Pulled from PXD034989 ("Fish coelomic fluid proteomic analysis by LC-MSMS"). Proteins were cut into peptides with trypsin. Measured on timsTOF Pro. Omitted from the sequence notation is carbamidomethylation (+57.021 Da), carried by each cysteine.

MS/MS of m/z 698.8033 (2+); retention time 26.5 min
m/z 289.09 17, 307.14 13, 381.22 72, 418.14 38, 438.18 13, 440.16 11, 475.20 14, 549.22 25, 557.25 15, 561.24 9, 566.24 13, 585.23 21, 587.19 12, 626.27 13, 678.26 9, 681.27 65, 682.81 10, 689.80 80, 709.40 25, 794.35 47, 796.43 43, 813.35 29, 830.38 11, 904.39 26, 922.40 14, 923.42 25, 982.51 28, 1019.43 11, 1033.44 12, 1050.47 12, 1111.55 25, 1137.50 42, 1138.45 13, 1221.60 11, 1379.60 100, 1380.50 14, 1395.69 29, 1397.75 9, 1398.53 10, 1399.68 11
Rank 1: QMSQQLDQMCK
Conf.: secure
PTMs: only the fixed ones
Molecular formula: C54H93N17O20S3
Calculated monoisotopic mass: 1395.5945 Da
Precursor mass error: -1.7 ppm
Intensity explained: 42%
Backbone bonds with an ion: 8 of 10
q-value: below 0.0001
Marked peaks:
m/z 289.09 17 (unassigned), 307.14 13 (y(2)), 381.22 72 (unassigned), 418.14 38 (unassigned), 438.18 13 (y(3)), 440.16 11 (unassigned), 475.20 14 (b(4)), 549.22 25 (y(4)-NH3), 557.25 15 (unassigned), 561.24 9 (unassigned), 566.24 13 (y(4)), 585.23 21 (unassigned), 587.19 12 (unassigned), 626.27 13 (y(10)-NH3²⁺), 678.26 9 (unassigned), 681.27 65 (y(5)), 682.81 10 (unassigned), 689.80 80 (prec-H2O²⁺), 709.40 25 (unassigned), 794.35 47 (y(6)), 796.43 43 (unassigned), 813.35 29 (b(7)-H2O), 830.38 11 (unassigned), 904.39 26 (y(7)-H2O), 922.40 14 (y(7)), 923.42 25 (unassigned), 982.51 28 (unassigned), 1019.43 11 (unassigned), 1033.44 12 (y(8)-NH3), 1050.47 12 (y(8)), 1111.55 25 (unassigned), 1137.50 42 (y(9)), 1138.45 13 (unassigned), 1221.60 11 (unassigned), 1379.60 100 (unassigned), 1380.50 14 (unassigned), 1395.69 29 (unassigned), 1397.75 9 (unassigned), 1398.53 10 (unassigned), 1399.68 11 (unassigned)